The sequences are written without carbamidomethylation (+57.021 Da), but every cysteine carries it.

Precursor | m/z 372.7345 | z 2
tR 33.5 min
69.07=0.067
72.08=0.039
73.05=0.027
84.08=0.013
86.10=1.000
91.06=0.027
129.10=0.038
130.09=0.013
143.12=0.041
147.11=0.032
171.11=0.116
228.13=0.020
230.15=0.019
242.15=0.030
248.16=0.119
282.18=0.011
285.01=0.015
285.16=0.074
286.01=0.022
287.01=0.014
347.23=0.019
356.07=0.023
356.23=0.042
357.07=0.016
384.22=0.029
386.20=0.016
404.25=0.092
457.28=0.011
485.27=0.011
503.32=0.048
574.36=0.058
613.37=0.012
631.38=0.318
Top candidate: IGAVGVTK
Reliability: 0.99
Formula: C33H61N9O10; Precursor mass error: +0.4 ppm; Explained intensity: 86%; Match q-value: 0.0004; Stretches of unproven order: none
What each peak is:
  86.10 Imm-L/I
  631.38 y7
  248.16 y2
  171.11 b2
  404.25 y4
  285.16 internal GAVG
  574.36 y6
  503.32 y5
  143.12 a2
  72.08 Imm-V
  129.10 y1-H2O
  147.11 y1
  242.15 b3
  228.13 internal GAV
  230.15 y2-H2O
  347.23 y3
  130.09 y1-NH3
  84.08 Imm-K-NH3
  613.37 y7-H2O

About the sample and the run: Taxon: Arabidopsis thaliana. Peptides were produced with trypsin as the protease. Spectrometer: Q Exactive.